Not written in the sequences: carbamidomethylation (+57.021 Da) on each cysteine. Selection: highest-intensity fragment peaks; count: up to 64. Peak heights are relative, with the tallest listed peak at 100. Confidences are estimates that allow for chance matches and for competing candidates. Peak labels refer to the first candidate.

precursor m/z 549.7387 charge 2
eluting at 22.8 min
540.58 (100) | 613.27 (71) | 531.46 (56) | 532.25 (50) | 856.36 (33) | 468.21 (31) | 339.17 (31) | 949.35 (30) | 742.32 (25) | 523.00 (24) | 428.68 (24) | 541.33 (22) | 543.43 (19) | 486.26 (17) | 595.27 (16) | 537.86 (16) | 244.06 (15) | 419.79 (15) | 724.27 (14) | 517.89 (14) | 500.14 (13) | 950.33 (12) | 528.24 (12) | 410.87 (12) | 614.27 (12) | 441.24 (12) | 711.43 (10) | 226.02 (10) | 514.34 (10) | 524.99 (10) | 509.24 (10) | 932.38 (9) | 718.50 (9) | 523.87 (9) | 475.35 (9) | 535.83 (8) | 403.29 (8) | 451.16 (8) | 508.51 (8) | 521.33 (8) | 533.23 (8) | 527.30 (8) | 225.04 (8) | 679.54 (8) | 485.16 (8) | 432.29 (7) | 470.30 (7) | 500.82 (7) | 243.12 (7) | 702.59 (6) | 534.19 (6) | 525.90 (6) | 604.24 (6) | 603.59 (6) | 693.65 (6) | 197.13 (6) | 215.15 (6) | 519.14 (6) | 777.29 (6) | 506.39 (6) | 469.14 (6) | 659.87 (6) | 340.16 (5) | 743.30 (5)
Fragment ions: {"215.15": "a2", "225.04": "b2-H2O", "243.12": "b2", "339.17": "b3-H2O", "428.68": "y8++", "441.24": "y4", "468.21": "b4-H2O", "485.16": "y9++", "486.26": "b4", "540.58": "precursor-H2O++", "595.27": "y6-H2O", "613.27": "y6", "614.27": "y6 M+1", "724.27": "y7-H2O", "742.32": "y7", "743.30": "y7 M+1", "777.29": "b7-H2O", "856.36": "y8", "949.35": "b9-H2O"}
Best hit: ELNEGDHDGL - 0.99
Modifications: none
Elemental formula: C44H67N13O20
Precursor error: +0.3 ppm
Share of listed intensity explained: 47%
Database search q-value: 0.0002
Precursor neutral mass: 1097.463 Da
Order not shown by the fragments: G5-D6, H7-L10

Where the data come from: Recorded with CID fragmentation (instrument: Orbitrap Fusion ETD). Fragment tolerance: 0.5 m/z. Material: synthetic peptides.